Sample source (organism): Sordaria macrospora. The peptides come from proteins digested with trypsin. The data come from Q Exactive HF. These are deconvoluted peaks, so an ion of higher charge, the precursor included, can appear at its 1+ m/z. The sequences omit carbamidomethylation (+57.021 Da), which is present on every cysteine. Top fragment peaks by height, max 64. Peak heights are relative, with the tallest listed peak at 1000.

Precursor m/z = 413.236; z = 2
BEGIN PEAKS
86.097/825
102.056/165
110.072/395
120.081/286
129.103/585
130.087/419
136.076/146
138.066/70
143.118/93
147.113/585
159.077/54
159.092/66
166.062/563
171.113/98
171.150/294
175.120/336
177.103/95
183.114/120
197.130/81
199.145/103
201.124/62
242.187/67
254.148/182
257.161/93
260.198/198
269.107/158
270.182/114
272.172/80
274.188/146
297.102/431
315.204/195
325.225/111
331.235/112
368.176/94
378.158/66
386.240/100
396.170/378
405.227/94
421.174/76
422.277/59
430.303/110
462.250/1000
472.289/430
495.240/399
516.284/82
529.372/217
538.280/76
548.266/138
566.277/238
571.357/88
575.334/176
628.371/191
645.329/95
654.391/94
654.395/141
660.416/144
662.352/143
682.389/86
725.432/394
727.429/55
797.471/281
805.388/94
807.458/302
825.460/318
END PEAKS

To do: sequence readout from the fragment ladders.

From precursor m/z 413.236 and charge 2+, the neutral mass comes to 824.457 Da.

The y ions, taken from the C-terminus, build up from water plus a proton (19.018):
y1 147.113: +128.095 = K
y2 260.198: +113.085 = L/I
y3 331.235: +71.037 = A
y4 430.303: +99.068 = V
y5 529.372: +99.069 = V
y6 660.416: +131.044 = M
From the last y ion up to MH+: 165.05 = H with the terminal +27.99

b series | from N-terminus | start H+ (1.007):
b1 166.062: +165.055 = H with the terminal +27.99
b2 297.102: +131.040 = M
b3 396.170: +99.068 = V
b4 495.240: +99.070 = V
b5 566.277: +71.037 = A
From the final b ion to the full peptide (MH+, water subtracted): 241.18 = a gap that fits K + L/I (order open)

So the match is [Formyl]-HMVVALK, and its mass works out to 824.458 Da. The masses do not tell L from I, so that choice is not read from the ladders.

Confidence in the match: 0.90
Ions assigned: 86.097 imm(L/I), 110.072 imm(H), 129.103 y_1-H2O, 130.087 y_1-NH3, 138.066 a_1, 143.118 VA-CO internal, 147.113 y_1, 166.062 b_1, 171.113 VA internal, 171.150 VV-CO internal, 199.145 VV internal, 242.187 y_2-H2O, 260.198 y_2, 269.107 a_2, 270.182 VVA internal, 297.102 b_2, 331.235 y_3, 368.176 a_3, 378.158 b_3-H2O, 396.170 b_3, 430.303 y_4, 495.240 b_4, 529.372 y_5, 538.280 a_5, 548.266 b_5-H2O, 566.277 b_5, 660.416 y_6